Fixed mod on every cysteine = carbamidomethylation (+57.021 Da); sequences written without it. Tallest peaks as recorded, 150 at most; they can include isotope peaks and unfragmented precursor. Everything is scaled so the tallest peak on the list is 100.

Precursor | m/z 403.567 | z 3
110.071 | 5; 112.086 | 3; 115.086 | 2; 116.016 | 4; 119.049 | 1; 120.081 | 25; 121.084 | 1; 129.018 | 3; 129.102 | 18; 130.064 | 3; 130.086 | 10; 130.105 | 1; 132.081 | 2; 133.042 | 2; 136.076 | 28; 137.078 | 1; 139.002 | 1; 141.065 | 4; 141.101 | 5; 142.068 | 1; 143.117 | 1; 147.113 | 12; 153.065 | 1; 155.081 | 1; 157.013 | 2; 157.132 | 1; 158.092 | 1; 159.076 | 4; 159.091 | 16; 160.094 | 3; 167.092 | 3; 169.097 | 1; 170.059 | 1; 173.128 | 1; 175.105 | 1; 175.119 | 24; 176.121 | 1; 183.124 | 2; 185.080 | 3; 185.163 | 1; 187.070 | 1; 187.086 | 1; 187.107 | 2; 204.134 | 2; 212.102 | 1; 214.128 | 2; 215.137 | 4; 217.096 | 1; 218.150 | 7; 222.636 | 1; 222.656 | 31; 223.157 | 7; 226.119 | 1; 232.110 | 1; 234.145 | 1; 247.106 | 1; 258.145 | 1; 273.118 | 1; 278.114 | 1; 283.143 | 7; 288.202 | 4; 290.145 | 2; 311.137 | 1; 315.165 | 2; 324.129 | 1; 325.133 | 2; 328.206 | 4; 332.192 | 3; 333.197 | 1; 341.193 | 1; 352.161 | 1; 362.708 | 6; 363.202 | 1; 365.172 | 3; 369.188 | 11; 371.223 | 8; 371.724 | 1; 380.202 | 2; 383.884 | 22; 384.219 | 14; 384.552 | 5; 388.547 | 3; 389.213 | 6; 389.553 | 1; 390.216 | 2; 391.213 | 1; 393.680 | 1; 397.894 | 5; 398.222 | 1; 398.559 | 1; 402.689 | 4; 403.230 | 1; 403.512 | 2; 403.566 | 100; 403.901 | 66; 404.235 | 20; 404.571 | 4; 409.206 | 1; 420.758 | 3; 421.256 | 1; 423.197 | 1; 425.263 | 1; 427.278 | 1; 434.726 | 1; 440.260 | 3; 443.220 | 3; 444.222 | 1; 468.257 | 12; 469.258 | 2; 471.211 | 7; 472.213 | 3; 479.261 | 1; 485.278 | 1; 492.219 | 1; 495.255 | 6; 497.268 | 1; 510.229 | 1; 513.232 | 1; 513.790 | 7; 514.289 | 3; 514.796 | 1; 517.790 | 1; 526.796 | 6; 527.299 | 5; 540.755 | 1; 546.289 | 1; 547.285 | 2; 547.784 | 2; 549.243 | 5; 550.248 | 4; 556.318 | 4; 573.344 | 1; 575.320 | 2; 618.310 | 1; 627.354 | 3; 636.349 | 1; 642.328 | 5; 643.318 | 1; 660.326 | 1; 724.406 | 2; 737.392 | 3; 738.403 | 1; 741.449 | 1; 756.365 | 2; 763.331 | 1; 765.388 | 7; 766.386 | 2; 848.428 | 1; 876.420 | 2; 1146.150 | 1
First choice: (+26)-RGEVPAELRR
Chance of being right: 75%
Assignments:
112.09	immonium R-NH3
158.09	y1-NH3
175.12	y1
176.12	y1 M+1
183.12	b1
222.66	y3 2+
223.16	y3 2+ M+1
226.12	b4-NH3 2+
341.19	a3
352.16	b3-NH3
362.71	y6-NH3 2+
369.19	b3
371.22	y6 2+
371.72	y6 2+ M+1
397.89	prec-NH3 3+
403.57	prec 3+
403.90	prec 3+ M+1
404.24	prec 3+ M+2
404.57	prec 3+ M+3
420.76	y7 2+
421.26	y7 2+ M+1
427.28	y3-NH3
440.26	a4
468.26	b4
469.26	b4 M+1
485.28	y8 2+
513.79	y9 2+
514.29	y9 2+ M+1
517.79	b9 2+
556.32	y4-NH3
573.34	y4
627.35	y5-NH3
636.35	b6
724.41	y6-NH3
737.39	a7
765.39	b7
766.39	b7 M+1

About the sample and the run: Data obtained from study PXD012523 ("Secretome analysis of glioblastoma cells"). The sample derives from Homo sapiens. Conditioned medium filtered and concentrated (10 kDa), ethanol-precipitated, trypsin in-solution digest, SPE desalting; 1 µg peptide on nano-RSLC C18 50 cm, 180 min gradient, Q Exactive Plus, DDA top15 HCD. Sample conditions: strain: LN308 glioblastoma cell line; material: conditioned medium (secretome); medium: serum-free DMEM; extract: ethanol-precipitated proteins, tryptic digest. The proteins had been digested by trypsin. Precursors were fragmented using HCD.